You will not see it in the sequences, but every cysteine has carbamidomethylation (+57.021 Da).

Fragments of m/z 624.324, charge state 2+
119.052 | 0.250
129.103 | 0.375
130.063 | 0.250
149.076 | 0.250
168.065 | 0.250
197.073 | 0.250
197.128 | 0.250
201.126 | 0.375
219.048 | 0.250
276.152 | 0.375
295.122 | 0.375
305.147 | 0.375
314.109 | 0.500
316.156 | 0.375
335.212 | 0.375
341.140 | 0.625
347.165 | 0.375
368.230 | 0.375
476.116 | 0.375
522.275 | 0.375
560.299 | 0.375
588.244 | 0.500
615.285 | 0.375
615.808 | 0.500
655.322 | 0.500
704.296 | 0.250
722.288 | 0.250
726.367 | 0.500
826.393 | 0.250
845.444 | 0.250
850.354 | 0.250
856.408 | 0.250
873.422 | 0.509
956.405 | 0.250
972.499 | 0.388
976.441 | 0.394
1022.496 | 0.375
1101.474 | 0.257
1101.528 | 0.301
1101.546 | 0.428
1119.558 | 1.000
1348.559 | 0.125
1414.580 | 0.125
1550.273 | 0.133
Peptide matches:
#1 KPENWAFVEK, secure
Modified residues: none
Chemical formula: C59H86N14O16
Explained intensity: 33%
Cleavages seen: 7 of 9
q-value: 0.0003
Order not fixed by the main ion series: E3-W5
Annotated peaks:
129.103 y1-H2O
276.152 y2
615.808 parent-NH3 2+
655.322 b5
726.367 b6
856.408 b7-NH3
873.422 b7
972.499 b8
1022.496 y8
1101.528 b9
1119.558 y9

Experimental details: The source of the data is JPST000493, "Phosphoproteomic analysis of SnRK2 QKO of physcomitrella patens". Conditions of this sample: organism: Physcomitrella patens. The peptides result from digestion with trypsin. Instrument used: TripleTOF 5600.